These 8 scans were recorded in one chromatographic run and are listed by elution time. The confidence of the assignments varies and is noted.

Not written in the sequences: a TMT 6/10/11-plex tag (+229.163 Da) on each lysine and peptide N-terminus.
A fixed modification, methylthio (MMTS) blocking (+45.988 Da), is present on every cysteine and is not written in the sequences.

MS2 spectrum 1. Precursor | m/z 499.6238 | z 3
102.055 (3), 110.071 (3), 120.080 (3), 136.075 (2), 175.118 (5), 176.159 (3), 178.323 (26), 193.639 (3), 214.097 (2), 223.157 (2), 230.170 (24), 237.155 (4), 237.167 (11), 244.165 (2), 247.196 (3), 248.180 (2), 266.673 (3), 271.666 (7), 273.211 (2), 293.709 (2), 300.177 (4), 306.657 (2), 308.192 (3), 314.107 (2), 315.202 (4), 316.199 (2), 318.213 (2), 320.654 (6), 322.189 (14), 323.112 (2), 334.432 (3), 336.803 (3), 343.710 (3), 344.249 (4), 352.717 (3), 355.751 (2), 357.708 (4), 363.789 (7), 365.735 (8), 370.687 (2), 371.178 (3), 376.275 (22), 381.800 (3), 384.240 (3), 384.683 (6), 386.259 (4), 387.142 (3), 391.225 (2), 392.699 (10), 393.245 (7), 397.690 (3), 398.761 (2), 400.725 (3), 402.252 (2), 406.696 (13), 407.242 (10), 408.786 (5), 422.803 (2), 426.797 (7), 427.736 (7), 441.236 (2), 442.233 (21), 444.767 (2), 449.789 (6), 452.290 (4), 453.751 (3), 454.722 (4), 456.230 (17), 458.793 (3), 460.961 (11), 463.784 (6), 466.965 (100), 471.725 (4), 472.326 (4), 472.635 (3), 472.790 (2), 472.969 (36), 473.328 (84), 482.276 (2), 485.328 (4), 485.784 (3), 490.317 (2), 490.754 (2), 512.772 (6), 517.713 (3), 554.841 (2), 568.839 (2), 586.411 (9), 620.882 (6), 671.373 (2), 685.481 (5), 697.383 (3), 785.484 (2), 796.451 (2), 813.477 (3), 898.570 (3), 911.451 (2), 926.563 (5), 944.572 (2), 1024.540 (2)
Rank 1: SRS(+79.97)TAVIPK
Conf.: 0.85
Also possible: S(+79.97)RSTAVIPK, 0.10
Positional isomers that this scan does not fully resolve.
PTMs: phosphorylation on S3 | Bonds covered: 7 of 8
Peak identities (first sequence): 376.275: y1, 473.328: y2, 237.167: y2^2, 586.411: y3, 293.709: y3^2, 685.481: y4, 237.155: b2^2, 320.654: b3^2, 371.178: b4^2, 406.696: b5^2, 911.451: b6, 456.230: b6^2, 1024.540: b7, 512.772: b7^2, 271.666: b3-H3PO4^2, 322.189: b4-H3PO4^2, 357.708: b5-H3PO4^2, 397.690: b5-H2O^2, 813.477: b6-H3PO4, 407.242: b6-H3PO4^2, 926.563: b7-H3PO4, 463.784: b7-H3PO4^2, 466.965: precursor-H3PO4^3, 230.170: intact tag

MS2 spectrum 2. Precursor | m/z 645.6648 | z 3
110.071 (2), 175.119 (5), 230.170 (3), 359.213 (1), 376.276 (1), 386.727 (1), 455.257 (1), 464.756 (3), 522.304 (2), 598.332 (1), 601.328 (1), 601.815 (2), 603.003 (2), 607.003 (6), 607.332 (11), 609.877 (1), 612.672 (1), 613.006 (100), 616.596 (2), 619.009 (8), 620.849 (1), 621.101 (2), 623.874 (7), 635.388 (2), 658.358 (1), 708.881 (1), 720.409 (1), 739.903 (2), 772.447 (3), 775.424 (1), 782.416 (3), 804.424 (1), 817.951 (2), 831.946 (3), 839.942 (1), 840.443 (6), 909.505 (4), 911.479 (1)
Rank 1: ELS(+79.97)SGSRHHITFVR
Conf.: 0.40
Also possible: ELSS(+79.97)GSRHHITFVR, 0.35; ELSSGS(+79.97)RHHITFVR, 0.20
Positional isomers that this scan does not fully resolve.
Peak identities (first sequence): 175.119: y1, 522.304: y4, 635.388: y5, 772.447: y6, 386.727: y6^2, 909.505: y7, 455.257: y7^2, 359.213: b1, 739.903: y13-H3PO4^2, 464.756: b7-H3PO4^2, 601.815: b9-H3PO4^2, 658.358: b10-H3PO4^2, 708.881: b11-H3PO4^2, 782.416: b12-H3PO4^2, 831.946: b13-H3PO4^2, 613.006: precursor-H3PO4^3, 110.071: Imm-H, 230.170: intact tag

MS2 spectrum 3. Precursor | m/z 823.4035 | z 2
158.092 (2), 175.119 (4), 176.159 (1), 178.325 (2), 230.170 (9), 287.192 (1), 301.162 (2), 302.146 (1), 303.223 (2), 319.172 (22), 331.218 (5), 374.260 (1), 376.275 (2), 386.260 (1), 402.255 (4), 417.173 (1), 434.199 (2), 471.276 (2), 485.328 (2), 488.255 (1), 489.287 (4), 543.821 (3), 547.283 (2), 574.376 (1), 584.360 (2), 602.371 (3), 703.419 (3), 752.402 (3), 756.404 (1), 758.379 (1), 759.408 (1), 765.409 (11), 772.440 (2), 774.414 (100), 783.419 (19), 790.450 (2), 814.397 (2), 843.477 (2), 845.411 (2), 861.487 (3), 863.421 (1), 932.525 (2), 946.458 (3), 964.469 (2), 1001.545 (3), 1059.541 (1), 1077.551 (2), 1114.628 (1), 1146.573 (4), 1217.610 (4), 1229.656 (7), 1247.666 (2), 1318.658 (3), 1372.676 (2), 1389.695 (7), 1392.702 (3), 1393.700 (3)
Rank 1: TASLTSAAS(+79.97)IDGSR
Conf.: 0.99
PTMs: phosphorylation on S9 | Bonds covered: 12 of 13
Peak identities: 175.119: y1, 319.172: y3, 434.199: y4, 547.283: y5, 331.218: b1, 402.255: b2, 489.287: b3, 602.371: b4, 703.419: b5, 790.450: b6, 861.487: b7, 932.525: b8, 158.092: y1-NH3, 301.162: y3-H2O, 302.146: y3-NH3, 417.173: y4-NH3, 758.379: y8-H3PO4, 845.411: y9-H3PO4, 946.458: y10-H3PO4, 1059.541: y11-H3PO4, 1146.573: y12-H3PO4, 1217.610: y13-H3PO4, 471.276: b3-H2O, 584.360: b4-H2O, 772.440: b6-H2O, 843.477: b7-H2O, 1001.545: b9-H3PO4, 1114.628: b10-H3PO4, 1229.656: b11-H3PO4, 303.223: a1, 374.260: a2, 574.376: a4, 774.414: precursor-H3PO4^2, 814.397: precursor-H2O^2, 230.170: intact tag

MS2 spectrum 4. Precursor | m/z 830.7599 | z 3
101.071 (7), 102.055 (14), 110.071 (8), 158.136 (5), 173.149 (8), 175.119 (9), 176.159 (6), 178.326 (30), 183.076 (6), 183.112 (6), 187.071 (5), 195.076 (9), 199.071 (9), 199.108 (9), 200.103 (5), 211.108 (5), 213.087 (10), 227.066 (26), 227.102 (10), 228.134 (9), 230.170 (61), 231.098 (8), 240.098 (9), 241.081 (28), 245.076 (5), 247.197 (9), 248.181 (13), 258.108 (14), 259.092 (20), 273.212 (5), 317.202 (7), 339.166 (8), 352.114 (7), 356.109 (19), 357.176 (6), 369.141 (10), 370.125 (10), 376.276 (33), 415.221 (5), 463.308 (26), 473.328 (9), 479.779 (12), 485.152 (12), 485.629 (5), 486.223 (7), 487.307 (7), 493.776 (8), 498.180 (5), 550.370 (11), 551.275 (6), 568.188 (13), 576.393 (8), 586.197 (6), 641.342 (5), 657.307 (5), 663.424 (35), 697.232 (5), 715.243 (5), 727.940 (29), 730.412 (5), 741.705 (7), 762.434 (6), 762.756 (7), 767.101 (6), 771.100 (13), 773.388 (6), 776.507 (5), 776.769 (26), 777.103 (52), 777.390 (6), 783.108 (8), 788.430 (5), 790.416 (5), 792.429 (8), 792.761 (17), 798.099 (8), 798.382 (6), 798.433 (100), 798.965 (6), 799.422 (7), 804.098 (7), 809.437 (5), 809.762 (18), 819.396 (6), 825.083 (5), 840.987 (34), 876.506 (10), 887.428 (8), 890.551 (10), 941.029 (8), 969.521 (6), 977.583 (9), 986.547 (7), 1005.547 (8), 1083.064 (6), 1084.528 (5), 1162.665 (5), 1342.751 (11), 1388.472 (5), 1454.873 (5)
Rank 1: TSSRET(+79.97)IPM(+15.99)NASNLSLSK
Conf.: 0.45
Also possible: T(+79.97)SSRETIPM(+15.99)NASNLSLSK, 0.20; TS(+79.97)SRETIPM(+15.99)NASNLSLSK, 0.15; TSS(+79.97)RETIPM(+15.99)NASNLSLSK, 0.15
Positional isomers that this scan does not fully resolve.
Peak identities (first sequence): 376.276: y1, 463.308: y2, 576.393: y3, 663.424: y4, 776.507: y5, 890.551: y6, 977.583: y7, 1162.665: y9, 486.223: b6^2, 1084.528: b7, 1342.751: y11-CH4SO, 986.547: b7-H3PO4, 493.776: b7-H3PO4^2, 798.099: precursor-H3PO4^3, 825.083: precursor-NH3^3, 102.055: Imm-E, 230.170: intact tag

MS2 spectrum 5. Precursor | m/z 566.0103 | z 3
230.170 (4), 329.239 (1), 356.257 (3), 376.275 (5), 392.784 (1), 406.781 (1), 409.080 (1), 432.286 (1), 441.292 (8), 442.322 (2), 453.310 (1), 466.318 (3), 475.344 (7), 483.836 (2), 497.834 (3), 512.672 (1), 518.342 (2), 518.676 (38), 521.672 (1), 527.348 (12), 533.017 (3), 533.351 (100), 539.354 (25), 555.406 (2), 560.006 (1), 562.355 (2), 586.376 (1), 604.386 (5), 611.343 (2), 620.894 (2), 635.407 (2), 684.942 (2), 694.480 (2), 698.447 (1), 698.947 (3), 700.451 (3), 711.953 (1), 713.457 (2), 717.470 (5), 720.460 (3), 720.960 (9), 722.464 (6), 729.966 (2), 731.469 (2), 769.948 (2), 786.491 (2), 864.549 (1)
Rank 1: VILRTS(+79.97)LEVK
Conf.: 0.95
PTMs: phosphorylation on S6 | Bonds covered: 9 of 9
Peak identities: 376.275: y1, 475.344: y2, 604.386: y3, 717.470: y4, 329.239: b1, 442.322: b2, 555.406: b3, 356.257: b4^2, 406.781: b5^2, 611.343: b8^2, 586.376: y3-H2O, 786.491: y5-H3PO4, 635.407: y9-H3PO4^2, 694.480: b4-NH3, 441.292: b6-H3PO4^2, 497.834: b7-H3PO4^2, 562.355: b8-H3PO4^2, 533.351: precursor-H3PO4^3, 560.006: precursor-H2O^3, 230.170: intact tag

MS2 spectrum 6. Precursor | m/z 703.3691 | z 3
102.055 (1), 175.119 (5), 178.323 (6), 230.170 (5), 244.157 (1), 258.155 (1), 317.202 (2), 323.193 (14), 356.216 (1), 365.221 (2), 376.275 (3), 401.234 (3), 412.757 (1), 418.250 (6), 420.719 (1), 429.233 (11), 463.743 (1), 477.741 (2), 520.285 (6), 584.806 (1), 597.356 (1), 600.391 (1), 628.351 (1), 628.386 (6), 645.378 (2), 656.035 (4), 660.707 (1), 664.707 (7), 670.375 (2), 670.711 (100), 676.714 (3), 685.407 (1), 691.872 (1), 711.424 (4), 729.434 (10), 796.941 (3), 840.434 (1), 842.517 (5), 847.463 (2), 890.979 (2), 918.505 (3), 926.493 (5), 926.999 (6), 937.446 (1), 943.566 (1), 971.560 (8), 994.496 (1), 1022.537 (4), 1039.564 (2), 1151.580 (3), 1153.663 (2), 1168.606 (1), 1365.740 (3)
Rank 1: STPLTLEIS(+79.97)PDNSLRR
Conf.: 0.99
PTMs: phosphorylation on S9 | Bonds covered: 9 of 15
Peak identities: 175.119: y1, 645.378: y5, 323.193: y5^2, 429.233: y7^2, 317.202: b1, 418.250: b2, 628.386: b4, 729.434: b5, 842.517: b6, 971.560: b7, 628.351: y5-NH3, 840.434: y7-NH3, 420.719: y7-NH3^2, 463.743: y8-H3PO4^2, 1039.564: y9-H3PO4, 520.285: y9-H3PO4^2, 1168.606: y10-H3PO4, 584.806: y10-H3PO4^2, 691.872: y12-H3PO4^2, 796.941: y14-H3PO4^2, 847.463: y15-H3PO4^2, 711.424: b5-H2O, 1153.663: b9-H3PO4, 1365.740: b11-H3PO4, 918.505: b15-H3PO4^2, 600.391: a4, 943.566: a7, 670.711: precursor-H3PO4^3, 356.216: internal LEI, 102.055: Imm-E, 230.170: intact tag

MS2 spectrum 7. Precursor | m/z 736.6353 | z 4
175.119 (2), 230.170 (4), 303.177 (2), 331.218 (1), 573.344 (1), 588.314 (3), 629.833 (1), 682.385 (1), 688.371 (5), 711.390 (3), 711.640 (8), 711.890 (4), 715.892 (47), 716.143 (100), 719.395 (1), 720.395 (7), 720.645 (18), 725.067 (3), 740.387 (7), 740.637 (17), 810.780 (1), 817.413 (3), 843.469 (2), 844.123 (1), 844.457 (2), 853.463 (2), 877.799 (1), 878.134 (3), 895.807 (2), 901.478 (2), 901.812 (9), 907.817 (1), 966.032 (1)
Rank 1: TLEDQVSELKS(+79.97)KEEEQQR
Conf.: 0.45
Also possible: TLEDQVS(+79.97)ELKSKEEEQQR, 0.45
Positional isomers that this scan does not fully resolve.
Peak identities (first sequence): 175.119: y1, 303.177: y2, 588.314: y7^2, 331.218: b1, 573.344: b3, 688.371: b4, 966.032: y12-H3PO4^2, 230.170: intact tag

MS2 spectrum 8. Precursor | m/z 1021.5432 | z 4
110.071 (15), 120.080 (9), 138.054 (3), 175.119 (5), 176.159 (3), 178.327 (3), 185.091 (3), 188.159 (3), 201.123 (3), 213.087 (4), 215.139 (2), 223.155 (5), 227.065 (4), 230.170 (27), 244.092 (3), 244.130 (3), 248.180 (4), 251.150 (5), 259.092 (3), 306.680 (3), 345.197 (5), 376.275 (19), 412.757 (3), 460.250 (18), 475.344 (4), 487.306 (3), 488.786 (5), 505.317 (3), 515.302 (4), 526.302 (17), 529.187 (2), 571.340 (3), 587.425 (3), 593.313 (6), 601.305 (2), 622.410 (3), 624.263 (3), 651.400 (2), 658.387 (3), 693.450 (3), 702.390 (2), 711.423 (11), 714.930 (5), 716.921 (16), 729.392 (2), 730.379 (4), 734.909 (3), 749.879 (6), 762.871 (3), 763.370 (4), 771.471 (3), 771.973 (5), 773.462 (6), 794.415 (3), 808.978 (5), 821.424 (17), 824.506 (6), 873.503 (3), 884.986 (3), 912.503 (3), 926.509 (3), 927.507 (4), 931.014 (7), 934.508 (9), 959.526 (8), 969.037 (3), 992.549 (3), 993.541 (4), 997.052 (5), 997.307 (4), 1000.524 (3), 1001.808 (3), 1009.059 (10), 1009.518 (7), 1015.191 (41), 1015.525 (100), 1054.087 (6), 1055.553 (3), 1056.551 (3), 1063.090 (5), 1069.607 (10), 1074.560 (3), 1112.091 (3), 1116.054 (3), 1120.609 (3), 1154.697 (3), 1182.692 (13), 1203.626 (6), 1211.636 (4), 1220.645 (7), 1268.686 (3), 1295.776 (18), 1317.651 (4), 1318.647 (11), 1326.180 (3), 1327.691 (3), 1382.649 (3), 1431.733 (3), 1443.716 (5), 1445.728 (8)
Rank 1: DLGPVISTGLLHLAEDGVLSPLALTEGGKGSS(+79.97)PSTR
Conf.: 0.65
Also possible: DLGPVISTGLLHLAEDGVLSPLALTEGGKGS(+79.97)SPSTR, 0.10; DLGPVISTGLLHLAEDGVLSPLALT(+79.97)EGGKGSSPSTR, 0.05
Positional isomers that this scan does not fully resolve.
Peak identities (first sequence): 175.119: y1, 460.250: y4, 1112.091: y20^2, 1326.180: y24^2, 345.197: b1, 515.302: b3, 711.423: b5, 824.506: b6, 1069.607: b9, 1182.692: b10, 1295.776: b11, 716.921: b12^2, 773.462: b13^2, 808.978: b14^2, 873.503: b15^2, 931.014: b16^2, 959.526: b17^2, 1009.059: b18^2, 884.986: y16-H3PO4^2, 1074.560: y19-H2O^2, 1063.090: y20-H3PO4^2, 1120.609: y21-H3PO4^2, 1220.645: y23-H3PO4^2, 1317.651: y24-NH3^2, 487.306: a3, 1154.697: a10, 997.052: precursor-H3PO4^4, 244.092: internal EGG, 110.071: Imm-H, 230.170: intact tag, 997.307: precursor-H3PO4^4+i

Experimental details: The sample was sourced from Mus musculus. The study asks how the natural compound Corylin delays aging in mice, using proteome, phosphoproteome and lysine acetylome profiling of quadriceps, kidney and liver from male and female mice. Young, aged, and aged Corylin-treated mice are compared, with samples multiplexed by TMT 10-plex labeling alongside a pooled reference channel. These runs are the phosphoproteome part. Recorded for this sample: strain: C57BL/6J; material: quadriceps muscle; extract: TiO2 phosphopeptide enrichment (acetyl-lysine flow-through); sex: female; mixed groups: young, aged, aged + Corylin, pooled reference. Enzyme: trypsin. MS used: Orbitrap Fusion Lumos.